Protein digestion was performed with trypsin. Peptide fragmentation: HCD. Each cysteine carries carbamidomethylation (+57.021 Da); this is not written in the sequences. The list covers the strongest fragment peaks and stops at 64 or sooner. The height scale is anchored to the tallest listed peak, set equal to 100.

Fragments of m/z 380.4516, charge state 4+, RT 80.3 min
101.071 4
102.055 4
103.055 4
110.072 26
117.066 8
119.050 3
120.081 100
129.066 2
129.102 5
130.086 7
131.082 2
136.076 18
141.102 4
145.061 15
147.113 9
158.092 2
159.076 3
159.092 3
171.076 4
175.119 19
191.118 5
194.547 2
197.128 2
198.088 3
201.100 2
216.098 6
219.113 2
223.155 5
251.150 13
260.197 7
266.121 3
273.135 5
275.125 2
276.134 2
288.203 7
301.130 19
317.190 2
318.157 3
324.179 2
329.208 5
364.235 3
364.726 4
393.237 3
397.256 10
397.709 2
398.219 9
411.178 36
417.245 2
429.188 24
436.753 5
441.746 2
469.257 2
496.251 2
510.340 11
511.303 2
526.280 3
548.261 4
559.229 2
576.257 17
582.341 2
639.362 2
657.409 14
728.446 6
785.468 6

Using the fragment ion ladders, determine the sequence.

The precursor appears at m/z 380.4516 with charge 4+; its neutral mass is 1517.777 Da.

y ions, from the C-terminus, starting at water plus a proton (19.018):
y1 147.113: +128.095 = K
y2 260.197: +113.084 = L/I
y3 397.256: +137.059 = H
y4 510.340: +113.084 = L/I
y5 657.409: +147.069 = F
y6 728.446: +71.037 = A
y7 785.468: +57.022 = G
Delta mass, final y ion to intact peptide (MH+): 733.32 = an unread stretch

b ladder, read from the N-terminal end, beginning with a proton (1.007):
b2 301.130: +300.123 = tentatively H + Y, or N + W, order unknown
b3 429.188: +128.058 = Q
b4 576.257: +147.069 = F

From b 576.257, y 785.468 and the neutral mass: 158.07 = tentatively A + S, or G + T, order unknown

So far the sequence reads <gap 300.123>QF<gap 158.07>GAFLHLK, with masses in place of the unread parts. Each L may be isoleucine.

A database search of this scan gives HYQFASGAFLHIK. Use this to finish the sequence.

300.123 = HY (calculated 300.122)
158.07 = AS (calculated 158.069)
The peptide's calculated mass is 1517.778 Da.

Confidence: firm
Fragment assignments:
m/z 120.081: immonium F
m/z 411.178: b3-18
m/z 110.072: immonium H
m/z 429.188: b3
m/z 301.130: b2
m/z 136.076: immonium Y
m/z 576.257: b4
m/z 145.061: int(SG)
m/z 657.409: y5
m/z 251.150: int(LH)
m/z 510.340: y4
m/z 397.256: y3
m/z 147.113: y1
m/z 398.219: int(FLH)
m/z 117.066: int(SG-28)
m/z 260.197: y2
m/z 130.086: y1-17
m/z 785.468: y7
m/z 216.098: int(ASG)
m/z 728.446: y6
m/z 273.135: a2
m/z 223.155: int(LH-28)
m/z 129.102: y1-18
m/z 329.208: y5^2
m/z 191.118: int(FA-28)
m/z 436.753: y8^2
m/z 101.071: immonium Q
m/z 548.261: a4
m/z 364.726: y6^2
m/z 393.237: y7^2
m/z 198.088: int(ASG-18)
m/z 364.235: int(LHI)
m/z 159.076: int(AS)
m/z 129.066: int(GA)
m/z 131.082: int(AS-28)
m/z 511.303: int(FLHI)
m/z 276.134: int(QF)
m/z 559.229: b4-17
m/z 469.257: int(AFLH)
m/z 219.113: int(FA)